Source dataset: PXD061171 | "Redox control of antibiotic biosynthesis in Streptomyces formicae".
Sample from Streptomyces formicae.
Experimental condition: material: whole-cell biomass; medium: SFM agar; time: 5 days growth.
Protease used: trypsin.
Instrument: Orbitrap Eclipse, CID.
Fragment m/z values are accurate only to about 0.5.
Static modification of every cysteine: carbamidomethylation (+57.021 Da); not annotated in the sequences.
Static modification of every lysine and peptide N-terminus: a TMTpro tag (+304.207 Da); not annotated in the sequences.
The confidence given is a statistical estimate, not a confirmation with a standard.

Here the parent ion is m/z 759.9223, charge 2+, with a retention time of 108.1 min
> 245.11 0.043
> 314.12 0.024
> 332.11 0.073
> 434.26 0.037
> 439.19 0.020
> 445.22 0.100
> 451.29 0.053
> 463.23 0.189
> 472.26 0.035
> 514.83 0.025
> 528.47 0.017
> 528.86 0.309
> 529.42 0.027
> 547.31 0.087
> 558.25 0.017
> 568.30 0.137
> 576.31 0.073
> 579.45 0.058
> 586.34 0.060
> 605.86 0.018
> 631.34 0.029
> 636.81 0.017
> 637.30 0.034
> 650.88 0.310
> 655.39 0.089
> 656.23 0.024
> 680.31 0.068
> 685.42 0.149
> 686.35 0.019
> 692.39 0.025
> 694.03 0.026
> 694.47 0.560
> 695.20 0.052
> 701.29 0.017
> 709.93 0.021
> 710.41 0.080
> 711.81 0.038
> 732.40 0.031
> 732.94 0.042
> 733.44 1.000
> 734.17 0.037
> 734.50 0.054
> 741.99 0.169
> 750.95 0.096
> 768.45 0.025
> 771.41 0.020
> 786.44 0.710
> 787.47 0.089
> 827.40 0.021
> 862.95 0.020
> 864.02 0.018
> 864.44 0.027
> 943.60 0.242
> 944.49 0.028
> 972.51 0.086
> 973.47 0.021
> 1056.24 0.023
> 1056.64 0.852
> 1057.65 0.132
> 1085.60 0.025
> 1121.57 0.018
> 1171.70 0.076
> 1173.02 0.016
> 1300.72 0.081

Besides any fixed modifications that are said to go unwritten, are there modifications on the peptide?
No.

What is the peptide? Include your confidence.
ELWPLIDESL
Reliability: firm, 99%
Competing matches: none close

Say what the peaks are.
434.26 -> b1, 445.22 -> y4-H2O, 463.23 -> y4, 529.42 -> b2-H2O, 547.31 -> b2, 558.25 -> y5-H2O, 576.31 -> y5, 733.44 -> b3, 750.95 -> precursor-H2O 2+, 768.45 -> y7-H2O, 786.44 -> y7, 787.47 -> y7 isotope, 943.60 -> b5, 944.49 -> b5 isotope, 972.51 -> y8, 973.47 -> y8 isotope, 1056.64 -> b6, 1057.65 -> b6 isotope, 1085.60 -> y9, 1171.70 -> b7, 1300.72 -> b8

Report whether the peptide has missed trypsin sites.
None present.

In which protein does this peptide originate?
Dimethylglycine oxidase (KY5_1140, A0A291Q3R3), residues 130 to 139.

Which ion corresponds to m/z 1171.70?
m/z 1171.70 is b7: the first 7 residues (ELWPLID), charge 1+.

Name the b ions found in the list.
b1, b2, b3, b5, b6, b7 and b8.